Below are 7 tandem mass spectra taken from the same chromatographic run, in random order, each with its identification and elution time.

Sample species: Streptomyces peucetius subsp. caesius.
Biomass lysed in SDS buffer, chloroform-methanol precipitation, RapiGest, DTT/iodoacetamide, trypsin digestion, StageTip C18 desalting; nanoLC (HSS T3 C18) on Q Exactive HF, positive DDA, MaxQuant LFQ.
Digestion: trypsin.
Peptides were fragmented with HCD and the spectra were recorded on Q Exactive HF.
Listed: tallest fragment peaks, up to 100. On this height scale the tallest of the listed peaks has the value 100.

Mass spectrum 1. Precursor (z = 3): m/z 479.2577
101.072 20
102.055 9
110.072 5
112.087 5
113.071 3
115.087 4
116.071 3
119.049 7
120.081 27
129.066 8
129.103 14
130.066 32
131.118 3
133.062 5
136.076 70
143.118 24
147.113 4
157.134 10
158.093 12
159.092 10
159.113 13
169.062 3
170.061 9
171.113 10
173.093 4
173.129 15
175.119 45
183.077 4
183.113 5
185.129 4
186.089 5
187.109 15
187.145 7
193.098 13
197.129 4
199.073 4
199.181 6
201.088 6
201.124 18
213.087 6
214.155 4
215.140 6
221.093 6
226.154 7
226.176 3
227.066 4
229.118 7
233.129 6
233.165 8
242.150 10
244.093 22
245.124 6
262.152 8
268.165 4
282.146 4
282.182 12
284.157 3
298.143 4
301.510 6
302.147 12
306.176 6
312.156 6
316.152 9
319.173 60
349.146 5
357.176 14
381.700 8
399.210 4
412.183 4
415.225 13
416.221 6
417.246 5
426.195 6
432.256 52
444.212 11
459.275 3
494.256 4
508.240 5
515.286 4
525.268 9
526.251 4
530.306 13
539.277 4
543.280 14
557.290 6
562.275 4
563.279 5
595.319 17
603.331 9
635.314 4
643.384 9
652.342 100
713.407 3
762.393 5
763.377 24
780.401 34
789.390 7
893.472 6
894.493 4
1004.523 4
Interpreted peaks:
- y1, 175.119
- y2, 262.152
- y3, 319.173
- y4, 432.256
- y5, 595.319
- y6, 652.342
- y7, 780.401
- y8, 893.472
- b2, 187.109
- b4, 415.225
- b5, 543.280
- b9, 1004.523
- y1-NH3, 158.093
- y2-NH3, 245.124
- y3-NH3, 302.147
- y6-NH3, 635.314
- y7-H2O, 762.393
- y7-NH3, 763.377
- y7-H2O^2+, 381.700
- b3-H2O, 282.182
- b5-H2O, 525.268
- b5-NH3, 526.251
- a2, 159.113
- a5, 515.286
- int(LG-CO), 143.118
- int(LG), 171.113
- int(SL-CO), 173.129
- int(SL-H2O), 183.113
- int(QG), 186.089
- int(GY-CO), 193.098
- int(SL), 201.124
- int(QI-CO), 214.155
- int(GY), 221.093
- int(LD), 229.118
- int(QI), 242.150
- int(DQ), 244.093
- int(SLD-H2O), 298.143
- int(SLD), 316.152
- int(LDQ), 357.176
- int(SLDQ), 444.212
- immonium Q, 101.072
- immonium R-NH3, 112.087
- immonium Y, 136.076
Likeliest peptide: VSLDQIQGYLGSR
How sure: confident, 99%
RT (min): 52.0

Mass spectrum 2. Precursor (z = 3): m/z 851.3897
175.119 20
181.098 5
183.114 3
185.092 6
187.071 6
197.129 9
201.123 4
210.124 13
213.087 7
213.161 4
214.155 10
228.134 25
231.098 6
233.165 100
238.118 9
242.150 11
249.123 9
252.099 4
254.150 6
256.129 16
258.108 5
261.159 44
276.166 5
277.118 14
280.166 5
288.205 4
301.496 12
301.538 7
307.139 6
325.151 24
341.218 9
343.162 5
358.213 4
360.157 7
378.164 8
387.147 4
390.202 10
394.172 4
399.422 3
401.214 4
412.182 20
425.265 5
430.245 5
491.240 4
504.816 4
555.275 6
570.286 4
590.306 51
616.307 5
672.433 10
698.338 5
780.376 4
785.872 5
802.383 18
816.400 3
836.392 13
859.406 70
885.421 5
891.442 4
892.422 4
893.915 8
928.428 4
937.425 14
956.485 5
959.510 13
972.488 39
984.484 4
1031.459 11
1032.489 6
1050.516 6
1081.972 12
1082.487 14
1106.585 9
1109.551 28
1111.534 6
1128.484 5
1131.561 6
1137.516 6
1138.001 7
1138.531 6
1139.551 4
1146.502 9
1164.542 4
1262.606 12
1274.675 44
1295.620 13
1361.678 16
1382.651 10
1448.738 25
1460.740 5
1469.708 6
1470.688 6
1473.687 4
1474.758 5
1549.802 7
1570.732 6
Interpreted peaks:
- y1, 175.119
- y2, 276.166
- y5, 590.306
- y7, 802.383
- y8, 859.406
- y9, 972.488
- y10, 1109.551
- y10^2+, 555.275
- y11, 1295.620
- y12, 1382.651
- y13, 1469.708
- y14, 1570.732
- y14^2+, 785.872
- y15^2+, 836.392
- y16^2+, 893.915
- y17^2+, 937.425
- y19^2+, 1031.459
- y20^2+, 1081.972
- y21^2+, 1146.502
- b2, 261.159
- b3, 390.202
- y17-H2O^2+, 928.428
- y21-NH3^2+, 1138.001
- a2, 233.165
- int(PD-CO), 185.092
- int(PD), 213.087
- int(ET), 231.098
- int(FE-CO), 249.123
- int(FE), 277.118
- int(FET-H2O), 360.157
- int(FET), 378.164
Likeliest peptide: LFETGMSDTTSSWHLGPDGAWTR
How sure: confident, 99%
RT (min): 55.5

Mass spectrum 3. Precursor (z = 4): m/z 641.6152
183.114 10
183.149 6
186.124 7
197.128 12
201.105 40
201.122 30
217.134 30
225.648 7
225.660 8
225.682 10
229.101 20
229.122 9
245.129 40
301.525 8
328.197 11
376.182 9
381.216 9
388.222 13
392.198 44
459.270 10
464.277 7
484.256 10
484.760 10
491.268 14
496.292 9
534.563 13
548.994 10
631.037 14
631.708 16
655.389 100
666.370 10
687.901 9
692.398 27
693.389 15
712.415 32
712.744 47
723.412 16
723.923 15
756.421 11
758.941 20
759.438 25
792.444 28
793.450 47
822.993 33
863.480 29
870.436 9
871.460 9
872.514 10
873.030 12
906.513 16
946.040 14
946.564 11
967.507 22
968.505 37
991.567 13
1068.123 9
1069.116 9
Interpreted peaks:
- y4, 459.270
- y6, 655.389
- y6^2+, 328.197
- y7, 792.444
- y8, 863.480
- y9, 991.567
- y9^2+, 496.292
- y13^2+, 687.901
- y14^2+, 723.412
- y15^2+, 758.941
- y16^2+, 822.993
- y16^3+, 548.994
- y17^2+, 872.514
- y18^2+, 946.040
- y18^3+, 631.037
- y20^2+, 1068.123
- y20^3+, 712.415
- b2, 201.122
- b2-H2O, 183.114
- int(PFF), 392.198
- int(PFFV), 491.268
- y20^3+ isotope, 712.744
- y15^2+ isotope, 759.438
Likeliest peptide: LSPMPFFVKAAAQALKAHPVVNAR
How sure: confident, 99%
RT (min): 63.9

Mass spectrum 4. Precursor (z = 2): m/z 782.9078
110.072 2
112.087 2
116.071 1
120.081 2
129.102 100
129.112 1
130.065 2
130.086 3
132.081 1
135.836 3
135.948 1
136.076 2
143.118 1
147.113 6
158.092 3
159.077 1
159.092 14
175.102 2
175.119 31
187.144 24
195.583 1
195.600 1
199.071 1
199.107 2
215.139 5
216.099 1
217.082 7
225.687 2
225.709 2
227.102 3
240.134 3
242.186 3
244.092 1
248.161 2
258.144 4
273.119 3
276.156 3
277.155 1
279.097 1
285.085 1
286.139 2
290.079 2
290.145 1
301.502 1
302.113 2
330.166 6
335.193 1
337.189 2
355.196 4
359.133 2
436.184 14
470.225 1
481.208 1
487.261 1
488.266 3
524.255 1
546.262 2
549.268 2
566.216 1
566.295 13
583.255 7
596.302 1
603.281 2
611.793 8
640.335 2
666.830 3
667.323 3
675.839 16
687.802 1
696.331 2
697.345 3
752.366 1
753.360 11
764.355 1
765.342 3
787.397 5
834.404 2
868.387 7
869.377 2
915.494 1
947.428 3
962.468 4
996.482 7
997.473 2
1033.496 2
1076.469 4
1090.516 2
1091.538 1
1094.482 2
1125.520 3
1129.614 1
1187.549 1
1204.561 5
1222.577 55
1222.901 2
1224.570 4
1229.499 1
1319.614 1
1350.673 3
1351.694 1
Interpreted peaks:
- y1, 147.113
- y2, 276.156
- y3, 436.184
- y4, 583.255
- y6, 753.360
- y7, 868.387
- y8, 996.482
- y9, 1125.520
- y10, 1222.577
- y10^2+, 611.793
- y11, 1350.673
- y11^2+, 675.839
- b2, 215.139
- y1-H2O, 129.102
- y1-NH3, 130.086
- y2-H2O, 258.144
- y10-H2O, 1204.561
- y10-NH3^2+, 603.281
- y11-H2O^2+, 666.830
- y11-NH3^2+, 667.323
- a2, 187.144
- int(DGL), 286.139
- int(KPE-H2O), 337.189
- int(KPE), 355.196
- int(PEKD), 470.225
- immonium F, 120.081
Likeliest peptide: TLKPEKDGLFC(+57.02)EK
How sure: confident, 99%
RT (min): 29.6

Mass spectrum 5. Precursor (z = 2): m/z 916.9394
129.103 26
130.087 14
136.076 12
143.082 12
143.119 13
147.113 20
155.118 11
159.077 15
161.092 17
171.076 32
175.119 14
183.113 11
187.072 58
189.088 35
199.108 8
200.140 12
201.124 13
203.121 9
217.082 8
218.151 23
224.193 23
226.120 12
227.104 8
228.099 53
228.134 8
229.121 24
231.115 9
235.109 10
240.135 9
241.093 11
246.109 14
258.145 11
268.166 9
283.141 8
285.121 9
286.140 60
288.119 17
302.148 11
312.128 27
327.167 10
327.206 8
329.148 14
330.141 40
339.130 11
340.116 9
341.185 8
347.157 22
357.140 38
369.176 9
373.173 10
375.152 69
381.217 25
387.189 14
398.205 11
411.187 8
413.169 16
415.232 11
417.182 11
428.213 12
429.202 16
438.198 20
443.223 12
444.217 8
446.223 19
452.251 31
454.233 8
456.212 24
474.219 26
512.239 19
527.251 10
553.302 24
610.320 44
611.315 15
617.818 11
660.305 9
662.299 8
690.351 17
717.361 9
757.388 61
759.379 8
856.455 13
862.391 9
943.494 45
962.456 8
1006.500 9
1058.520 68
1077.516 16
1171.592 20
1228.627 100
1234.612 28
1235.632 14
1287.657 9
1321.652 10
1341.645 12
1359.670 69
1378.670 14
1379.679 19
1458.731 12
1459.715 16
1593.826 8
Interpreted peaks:
- y1, 147.113
- y2, 218.151
- y3, 381.217
- y4, 452.251
- y5, 553.302
- y6, 610.320
- y7, 757.388
- y8, 856.455
- y9, 943.494
- y10, 1058.520
- y11, 1171.592
- y12, 1228.627
- y13, 1359.670
- y14, 1458.731
- b2, 189.088
- b3, 246.109
- b4, 375.152
- b5, 474.219
- y1-H2O, 129.103
- y1-NH3, 130.087
- y2-H2O, 200.140
- y2-NH3, 201.124
- y13-H2O, 1341.645
- b2-H2O, 171.076
- b3-H2O, 228.099
- b4-H2O, 357.140
- b5-H2O, 456.212
- a2, 161.092
- a4, 347.157
- a5, 446.223
- int(TG), 159.077
- int(GE), 187.072
- int(VM-CO), 203.121
- int(EV), 229.121
- int(VM), 231.115
- int(AY), 235.109
- int(GEV), 286.140
- int(TGE), 288.119
- int(GIDS), 373.173
- int(TGEV), 387.189
- int(GEVM), 417.182
- immonium Y, 136.076
Likeliest peptide: STGEVMGIDSVFGTAYAK
How sure: confident, 99%
RT (min): 56.4

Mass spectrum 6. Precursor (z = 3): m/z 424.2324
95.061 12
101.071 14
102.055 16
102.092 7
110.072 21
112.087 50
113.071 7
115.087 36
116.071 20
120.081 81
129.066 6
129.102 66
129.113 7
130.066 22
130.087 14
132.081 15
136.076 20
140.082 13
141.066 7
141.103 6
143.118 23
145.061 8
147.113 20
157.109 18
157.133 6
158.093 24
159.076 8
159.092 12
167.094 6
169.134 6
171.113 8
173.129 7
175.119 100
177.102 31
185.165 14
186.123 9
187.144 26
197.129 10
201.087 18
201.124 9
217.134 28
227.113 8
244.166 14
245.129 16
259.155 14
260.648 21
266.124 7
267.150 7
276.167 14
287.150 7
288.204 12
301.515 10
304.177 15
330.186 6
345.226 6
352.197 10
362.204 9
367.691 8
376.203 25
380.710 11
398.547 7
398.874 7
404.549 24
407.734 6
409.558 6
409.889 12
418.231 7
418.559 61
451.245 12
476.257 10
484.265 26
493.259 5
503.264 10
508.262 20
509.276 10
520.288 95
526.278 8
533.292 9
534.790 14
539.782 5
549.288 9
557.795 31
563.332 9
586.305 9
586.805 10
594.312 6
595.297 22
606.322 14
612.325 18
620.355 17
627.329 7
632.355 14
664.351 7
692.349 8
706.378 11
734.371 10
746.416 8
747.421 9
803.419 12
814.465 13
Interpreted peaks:
- y1, 175.119
- y2, 276.167
- y4, 520.288
- y4^2+, 260.648
- y9^2+, 557.795
- b2, 304.177
- b3, 451.245
- b4, 508.262
- b5, 595.297
- b6^2+, 376.203
- y1-H2O, 157.109
- y1-NH3, 158.093
- y4-NH3, 503.264
- y5-NH3^2+, 330.186
- y7-NH3, 803.419
- b2-NH3, 287.150
- b6-NH3, 734.371
- b6-NH3^2+, 367.691
- b9-H2O^2+, 539.782
- a1, 129.113
- prec-H2O^3+, 418.231
- prec-NH3^3+, 418.559
- immonium R-NH3, 112.087
- immonium F, 120.081
Likeliest peptide: RFFGSRPFTR
How sure: confident, 99%
RT (min): 31.1

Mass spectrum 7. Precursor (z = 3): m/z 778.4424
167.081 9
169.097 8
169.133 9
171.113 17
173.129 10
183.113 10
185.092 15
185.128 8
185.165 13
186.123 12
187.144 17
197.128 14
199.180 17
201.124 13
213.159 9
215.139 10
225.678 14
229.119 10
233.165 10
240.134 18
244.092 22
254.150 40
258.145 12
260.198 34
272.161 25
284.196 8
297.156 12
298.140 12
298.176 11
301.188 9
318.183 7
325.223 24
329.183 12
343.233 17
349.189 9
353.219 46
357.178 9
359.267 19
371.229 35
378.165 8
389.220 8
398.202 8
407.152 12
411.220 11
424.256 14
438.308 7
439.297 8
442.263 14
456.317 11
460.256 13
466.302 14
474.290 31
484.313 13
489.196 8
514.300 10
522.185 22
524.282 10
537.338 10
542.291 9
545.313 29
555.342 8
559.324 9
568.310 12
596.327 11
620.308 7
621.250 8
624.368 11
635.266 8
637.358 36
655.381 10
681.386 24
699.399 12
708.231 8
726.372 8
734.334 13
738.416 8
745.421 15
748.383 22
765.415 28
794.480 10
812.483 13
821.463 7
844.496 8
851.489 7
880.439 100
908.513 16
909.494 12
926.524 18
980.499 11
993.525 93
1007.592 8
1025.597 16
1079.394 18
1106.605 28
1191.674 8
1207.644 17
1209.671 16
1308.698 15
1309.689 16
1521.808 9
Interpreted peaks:
- y2, 260.198
- y3, 359.267
- y4, 474.290
- y5, 637.358
- y6, 765.415
- y7, 880.439
- y8, 993.525
- y9, 1106.605
- y10, 1207.644
- y11, 1308.698
- y14, 1521.808
- b2, 171.113
- b3, 272.161
- b4, 371.229
- b5, 484.313
- b6, 555.342
- b8, 699.399
- b9, 812.483
- b11, 926.524
- b12, 1025.597
- y6-NH3, 748.383
- b3-H2O, 254.150
- b4-H2O, 353.219
- b5-H2O, 466.302
- b6-H2O, 537.338
- b7-H2O, 624.368
- b8-H2O, 681.386
- b9-H2O, 794.480
- b10-H2O, 851.489
- b11-H2O, 908.513
- b12-H2O, 1007.592
- b14-H2O, 1209.671
- a4, 343.233
- a5, 456.317
- int(TV-CO), 173.129
- int(TV-H2O), 183.113
- int(IA), 185.128
- int(VI-CO), 185.165
- int(TL-CO), 187.144
- int(TL-H2O), 197.128
- int(TV), 201.124
- int(VI), 213.159
- int(TL), 215.139
- int(LD), 229.119
- int(GTV-H2O), 240.134
- int(DQ), 244.092
- int(GTV), 258.145
- int(VIA), 284.196
- int(IASG), 329.183
- int(LDQ), 357.178
- int(YDV), 378.165
- int(DQY), 407.152
- int(DQYD), 522.185
Likeliest peptide: LGTVIASGIGGVTTLLDQYDVLK
How sure: confident, 99%
RT (min): 67.2